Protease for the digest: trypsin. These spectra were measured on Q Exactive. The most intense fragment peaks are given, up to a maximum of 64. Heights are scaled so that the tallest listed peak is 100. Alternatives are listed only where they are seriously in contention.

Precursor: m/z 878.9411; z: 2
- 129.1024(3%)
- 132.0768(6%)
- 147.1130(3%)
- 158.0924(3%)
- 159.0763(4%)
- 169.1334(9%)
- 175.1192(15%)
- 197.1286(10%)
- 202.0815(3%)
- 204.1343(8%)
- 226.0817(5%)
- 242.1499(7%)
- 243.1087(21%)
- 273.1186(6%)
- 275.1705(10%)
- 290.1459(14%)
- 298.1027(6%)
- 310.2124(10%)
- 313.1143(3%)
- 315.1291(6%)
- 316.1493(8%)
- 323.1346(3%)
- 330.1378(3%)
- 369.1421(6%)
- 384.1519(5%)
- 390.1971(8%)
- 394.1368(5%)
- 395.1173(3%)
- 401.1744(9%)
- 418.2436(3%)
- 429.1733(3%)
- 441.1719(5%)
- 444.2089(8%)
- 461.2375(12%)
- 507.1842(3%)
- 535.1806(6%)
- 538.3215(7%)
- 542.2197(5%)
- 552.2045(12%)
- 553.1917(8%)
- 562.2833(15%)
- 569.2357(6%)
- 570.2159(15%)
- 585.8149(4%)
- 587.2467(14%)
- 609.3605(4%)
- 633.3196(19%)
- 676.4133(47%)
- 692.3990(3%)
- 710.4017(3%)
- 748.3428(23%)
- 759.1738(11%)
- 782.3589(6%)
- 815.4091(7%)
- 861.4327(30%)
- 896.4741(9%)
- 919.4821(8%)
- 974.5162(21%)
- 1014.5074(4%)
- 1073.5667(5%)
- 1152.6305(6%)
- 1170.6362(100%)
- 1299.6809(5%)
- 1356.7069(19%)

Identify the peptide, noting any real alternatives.
ASNQGEPVILDATADAGK
Assignment confidence: firm, 99%

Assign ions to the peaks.
129.1024	y1-H2O
147.1130	y1
159.0763	b2
169.1334	int. PV-CO
197.1286	int. PV
202.0815	int. SN
204.1343	y2
243.1087	int. NQ
273.1186	b3
275.1705	y3
310.2124	int. PVI
315.1291	int. QGE
330.1378	int. SNQ
384.1519	b4-NH3
390.1971	y4
401.1744	b4
429.1733	int. NQGE
441.1719	b5-NH3
444.2089	y5-NH3
461.2375	y5
538.3215	int. PVILD
562.2833	y6
569.2357	b6-H2O
570.2159	b6-NH3
585.8149	y12^2+
587.2467	b6
609.3605	int. PVILDA
633.3196	y7
748.3428	y8
861.4327	y9
974.5162	y10
1073.5667	y11
1152.6305	y12-H2O
1170.6362	y12
1299.6809	y13
1356.7069	y14

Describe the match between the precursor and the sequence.
The m/z should be 878.9392 in theory, so the error is +2.1 ppm.

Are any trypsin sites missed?
No missed cleavages.

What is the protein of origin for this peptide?
Septum site-determining protein MinD (minD, A0A2T9Q3Q1), residues 220 to 237 (shared; other genes: 1).